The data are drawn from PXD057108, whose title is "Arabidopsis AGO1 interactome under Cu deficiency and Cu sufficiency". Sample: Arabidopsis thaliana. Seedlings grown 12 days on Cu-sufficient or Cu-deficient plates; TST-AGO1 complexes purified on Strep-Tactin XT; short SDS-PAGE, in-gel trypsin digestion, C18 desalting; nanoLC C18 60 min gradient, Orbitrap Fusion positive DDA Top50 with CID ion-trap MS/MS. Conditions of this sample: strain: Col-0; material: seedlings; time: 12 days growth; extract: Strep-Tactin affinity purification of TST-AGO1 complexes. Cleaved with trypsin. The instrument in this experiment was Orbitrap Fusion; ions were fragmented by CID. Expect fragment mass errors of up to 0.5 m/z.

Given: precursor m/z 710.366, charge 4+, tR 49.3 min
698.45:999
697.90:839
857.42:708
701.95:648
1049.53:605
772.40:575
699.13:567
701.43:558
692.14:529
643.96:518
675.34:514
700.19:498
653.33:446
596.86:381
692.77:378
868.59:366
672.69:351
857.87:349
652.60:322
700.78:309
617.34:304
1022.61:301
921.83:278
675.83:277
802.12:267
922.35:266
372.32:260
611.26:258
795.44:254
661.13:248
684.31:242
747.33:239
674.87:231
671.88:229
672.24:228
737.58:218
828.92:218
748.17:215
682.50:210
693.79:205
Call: VGKNVIIANSEGIQEADRSSDGFYIR, 90%
Chemical formula: C122H196N36O42
Theoretical neutral mass: 2837.4308 Da
Explained intensity: 22%
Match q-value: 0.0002
Measured neutral mass: 2837.435 Da
Fragment assignments: b6 at 611.26 | y11^2+ or y17^3+ at 643.96 | y13^2+ at 772.40 | b8 at 795.44 | y14^2+ at 828.92 | y7 at 857.42 | y15^2+ at 857.87 | y16^2+ at 921.83 | y18^2+ at 1022.61